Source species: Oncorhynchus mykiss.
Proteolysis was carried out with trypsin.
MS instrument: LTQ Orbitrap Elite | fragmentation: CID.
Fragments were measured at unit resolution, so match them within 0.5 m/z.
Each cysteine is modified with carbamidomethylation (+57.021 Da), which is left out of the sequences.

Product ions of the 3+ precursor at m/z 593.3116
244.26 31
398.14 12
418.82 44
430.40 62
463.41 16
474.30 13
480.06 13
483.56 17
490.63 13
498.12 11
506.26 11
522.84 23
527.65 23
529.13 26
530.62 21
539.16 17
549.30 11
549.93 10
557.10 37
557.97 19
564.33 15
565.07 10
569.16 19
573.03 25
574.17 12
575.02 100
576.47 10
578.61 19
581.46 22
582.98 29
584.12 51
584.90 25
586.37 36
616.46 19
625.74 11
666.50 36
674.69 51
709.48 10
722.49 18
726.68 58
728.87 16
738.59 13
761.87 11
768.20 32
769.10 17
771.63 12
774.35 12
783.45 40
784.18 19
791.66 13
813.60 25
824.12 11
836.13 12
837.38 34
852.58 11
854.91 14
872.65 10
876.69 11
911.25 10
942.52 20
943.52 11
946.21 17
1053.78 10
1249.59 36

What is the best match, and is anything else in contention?
LVNPEIFEYSGVWPK [secure, 99%]

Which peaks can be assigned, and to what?
  244.26 y2
  418.82 y7^2
  430.40 y3
  483.56 y8^2
  557.10 y9^2
  586.37 y5
  616.46 b11-18^2
  625.74 b11^2
  666.50 b6
  674.69 b12^2
  726.68 y12^2
  768.20 b13^2
  783.45 y13^2
  813.60 b7
  942.52 b8
  943.52 b8 iso1
  1249.59 b11

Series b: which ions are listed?
b6, b7, b8, b11, b12 and b13.